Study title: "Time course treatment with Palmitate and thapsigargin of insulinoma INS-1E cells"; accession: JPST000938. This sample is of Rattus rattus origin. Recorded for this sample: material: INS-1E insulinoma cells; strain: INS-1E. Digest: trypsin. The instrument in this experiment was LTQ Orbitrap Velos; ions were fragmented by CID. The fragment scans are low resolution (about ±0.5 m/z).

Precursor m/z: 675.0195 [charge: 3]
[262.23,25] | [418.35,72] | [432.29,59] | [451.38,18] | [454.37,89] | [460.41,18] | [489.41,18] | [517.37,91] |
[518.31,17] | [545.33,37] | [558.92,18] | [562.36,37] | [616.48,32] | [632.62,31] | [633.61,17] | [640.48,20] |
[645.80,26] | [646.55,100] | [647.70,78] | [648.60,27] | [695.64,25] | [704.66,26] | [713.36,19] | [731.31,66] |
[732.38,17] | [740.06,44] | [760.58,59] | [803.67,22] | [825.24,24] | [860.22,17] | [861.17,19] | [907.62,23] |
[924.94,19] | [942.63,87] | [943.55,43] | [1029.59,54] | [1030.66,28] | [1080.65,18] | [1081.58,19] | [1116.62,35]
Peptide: (itraq8)-LVENM(ox)SSGT(-h2o)ADALGLSR
Confidence: moderate
Could also be: (itraq8)-LVENM(ox)SSGTAD(-h2o)ALGLSR [very low]
Observed mass: 2022.037 Da
Explained peaks under the best match: y2 (262.23); b1 (418.35); y4 (432.29); a2 (489.41); b2 (517.37); b2 iso1 (518.31); y5 (545.33); y12^2+ (558.92); y6 (616.48); y13^2+ (632.62); b3 (646.55); b11-H2O^2+ (695.64); b11^2+ (704.66); y7-H2O (713.36); y7 (731.31); y7 iso1 (732.38); b12^2+ (740.06); b4 (760.58); y16^2+ (803.67); b14^2+ (825.24); b5 (907.62); b16^2+ (924.94); y10 (942.63); y10 iso1 (943.55); y11 (1029.59); y11 iso1 (1030.66); b7 (1081.58); y12 (1116.62)